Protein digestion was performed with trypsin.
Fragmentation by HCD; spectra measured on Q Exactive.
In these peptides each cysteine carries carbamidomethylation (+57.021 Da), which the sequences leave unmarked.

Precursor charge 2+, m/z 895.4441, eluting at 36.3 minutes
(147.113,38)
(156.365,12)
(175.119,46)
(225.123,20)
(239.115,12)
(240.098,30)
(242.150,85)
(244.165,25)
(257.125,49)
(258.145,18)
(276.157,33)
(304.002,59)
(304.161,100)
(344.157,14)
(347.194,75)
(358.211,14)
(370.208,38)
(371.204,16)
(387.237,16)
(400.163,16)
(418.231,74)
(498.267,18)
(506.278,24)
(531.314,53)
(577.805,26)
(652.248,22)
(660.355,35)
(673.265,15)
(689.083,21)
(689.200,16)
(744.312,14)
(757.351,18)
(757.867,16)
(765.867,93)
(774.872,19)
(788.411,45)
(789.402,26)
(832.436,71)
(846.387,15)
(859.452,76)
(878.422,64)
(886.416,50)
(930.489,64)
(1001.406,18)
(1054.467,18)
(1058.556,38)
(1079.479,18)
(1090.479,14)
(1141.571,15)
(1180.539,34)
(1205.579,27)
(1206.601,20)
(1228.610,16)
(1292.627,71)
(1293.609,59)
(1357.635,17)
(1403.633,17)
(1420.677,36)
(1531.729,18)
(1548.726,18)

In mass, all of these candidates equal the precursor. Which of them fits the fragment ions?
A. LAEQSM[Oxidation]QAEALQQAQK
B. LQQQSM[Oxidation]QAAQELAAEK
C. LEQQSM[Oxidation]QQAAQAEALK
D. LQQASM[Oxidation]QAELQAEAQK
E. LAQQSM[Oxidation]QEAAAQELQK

(B)
Matching the b and y ions to the spectrum gives 1 for A, 18 for B, 2 for C, 6 for D and 1 for E.

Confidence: 99%
Assignments:
y14-H2O++: 765.87
b2: 242.15
y8: 859.45
y3: 347.19
y4: 418.23
y12: 1292.63
y9: 930.49
y5: 531.31
int(QQ): 257.13
y7: 788.41
b3: 370.21
y10: 1058.56
y1: 147.11
y13: 1420.68
y6: 660.36
y2: 276.16
y11: 1205.58
b2-NH3: 225.12
y14++: 774.87
y2-H2O: 258.15
y14: 1548.73
b4: 498.27
y13-NH3: 1403.63
y12-CH4SO: 1228.61
int(QQS): 344.16